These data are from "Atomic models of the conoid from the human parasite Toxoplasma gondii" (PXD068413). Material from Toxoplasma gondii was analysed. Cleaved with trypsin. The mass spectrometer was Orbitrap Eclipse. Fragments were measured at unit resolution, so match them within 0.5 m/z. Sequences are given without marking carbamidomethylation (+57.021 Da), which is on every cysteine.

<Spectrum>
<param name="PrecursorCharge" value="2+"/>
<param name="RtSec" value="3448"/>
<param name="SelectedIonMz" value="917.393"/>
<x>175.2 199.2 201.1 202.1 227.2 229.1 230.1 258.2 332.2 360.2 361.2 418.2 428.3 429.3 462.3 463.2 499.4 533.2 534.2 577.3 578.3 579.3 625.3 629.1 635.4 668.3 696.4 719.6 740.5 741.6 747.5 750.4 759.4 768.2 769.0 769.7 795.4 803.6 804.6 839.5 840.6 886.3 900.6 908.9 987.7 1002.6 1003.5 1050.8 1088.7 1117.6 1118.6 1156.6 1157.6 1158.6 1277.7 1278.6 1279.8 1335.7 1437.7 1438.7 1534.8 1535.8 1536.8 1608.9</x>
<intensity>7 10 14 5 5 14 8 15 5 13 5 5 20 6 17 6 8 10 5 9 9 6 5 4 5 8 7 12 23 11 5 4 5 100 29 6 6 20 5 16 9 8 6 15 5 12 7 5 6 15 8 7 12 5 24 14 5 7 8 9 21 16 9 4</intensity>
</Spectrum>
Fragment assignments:
175.2 y1
201.1 a2
229.1 b2
462.3 y4
463.2 y4 13C
577.3 y5
719.6 y11 2+
740.5 y6
741.6 y6 13C
768.2 y12 2+
803.6 y13 2+
839.5 y7
840.6 y7 13C
1002.6 y8
1003.5 y8 13C
1117.6 y9
1118.6 y9 13C
1277.7 y10
1278.6 y10 13C
1437.7 y11
1438.7 y11 13C
1534.8 y12
1535.8 y12 13C
Potential peptides:
1. EVAPCCDYVYDSSLR, probability 0.99
Modifications: only the fixed ones
Calculated monoisotopic mass: 1832.7709 Da
Intensity explained: 55%
Bonds covered: 11 of 14
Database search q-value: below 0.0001
Source protein: Uncharacterized protein (TGME49_241890, S8F7A6)
Location: 55-69
Species: Toxoplasma gondii
Residues the ladder does not order: E1-V2, S12-L14